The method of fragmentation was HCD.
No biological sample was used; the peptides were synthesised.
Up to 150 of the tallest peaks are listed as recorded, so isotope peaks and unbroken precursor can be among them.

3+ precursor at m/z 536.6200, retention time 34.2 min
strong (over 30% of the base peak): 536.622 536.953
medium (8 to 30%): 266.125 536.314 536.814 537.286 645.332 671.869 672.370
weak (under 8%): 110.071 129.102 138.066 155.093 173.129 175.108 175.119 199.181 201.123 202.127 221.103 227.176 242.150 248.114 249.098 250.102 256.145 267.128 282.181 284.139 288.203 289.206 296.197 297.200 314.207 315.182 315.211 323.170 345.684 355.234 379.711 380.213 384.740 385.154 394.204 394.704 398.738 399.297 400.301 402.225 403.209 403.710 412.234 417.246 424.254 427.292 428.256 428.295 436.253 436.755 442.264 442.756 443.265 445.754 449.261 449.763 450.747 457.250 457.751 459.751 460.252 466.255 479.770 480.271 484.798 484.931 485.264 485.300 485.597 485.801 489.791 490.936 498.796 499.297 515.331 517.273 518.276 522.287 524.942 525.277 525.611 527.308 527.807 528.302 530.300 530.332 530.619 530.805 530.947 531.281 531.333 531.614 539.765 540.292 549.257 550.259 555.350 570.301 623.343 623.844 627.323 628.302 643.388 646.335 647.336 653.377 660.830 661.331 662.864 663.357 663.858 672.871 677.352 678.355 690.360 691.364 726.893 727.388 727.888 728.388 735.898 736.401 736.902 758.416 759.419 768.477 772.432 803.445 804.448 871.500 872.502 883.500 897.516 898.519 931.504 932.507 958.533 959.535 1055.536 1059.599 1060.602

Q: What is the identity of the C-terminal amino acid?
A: R, that is, arginine.

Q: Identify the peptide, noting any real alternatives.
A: {"HQPWKQLC[Carbamidomethyl]LELR": "99%"}

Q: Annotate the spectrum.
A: 110.071 immonium H, 175.119 y1, 242.150 int(QL), 248.114 b2-H2O, 249.098 b2-NH3, 250.102 b2-NH3 isotope, 256.145 int(PW-CO), 266.125 b2, 267.128 b2 isotope, 284.139 int(PW), 288.203 y2, 289.206 y2 isotope, 315.182 int(WK), 345.684 y5++, 394.204 b6-H2O++, 394.704 b6-H2O++ isotope, 402.225 y6++, 403.209 b6++, 403.710 b6++ isotope, 412.234 int(PWK), 417.246 y3, 450.747 b7-H2O++, 457.250 y7-H2O++, 457.751 y7-H2O++ isotope, 459.751 b7++, 460.252 b7++ isotope, 466.255 y7++, 490.936 y11+++, 530.300 y8++, 530.332 y4, 530.619 parent-H2O+++, 530.805 y8++ isotope, 530.947 parent-NH3+++, 531.281 parent-NH3+++ isotope, 531.614 parent-NH3+++ 2nd isotope, 536.622 parent+++, 536.953 parent+++ isotope, 537.286 parent+++ 2nd isotope, 539.765 b8++, 540.292 int(QPWK), 549.257 b4, 550.259 b4 isotope, 623.343 y9++, 623.844 y9++ isotope, 653.377 int(PWKQL), 660.830 b10++, 661.331 b10++ isotope, 662.864 y10-H2O++, 663.357 y10-NH3++, 663.858 y10-NH3++ isotope, 671.869 y10++, 672.370 y10++ isotope, 672.871 y10++ 2nd isotope, 677.352 b5, 678.355 b5 isotope, 690.360 y5, 691.364 y5 isotope, 726.893 y11-H2O++, 727.388 y11-NH3++, 727.888 y11-NH3++ isotope, 728.388 y11-NH3++ 2nd isotope, 735.898 y11++, 736.401 y11++ isotope, 736.902 y11++ 2nd isotope, 803.445 y6, 804.448 y6 isotope, 931.504 y7, 932.507 y7 isotope, 1059.599 y8, 1060.602 y8 isotope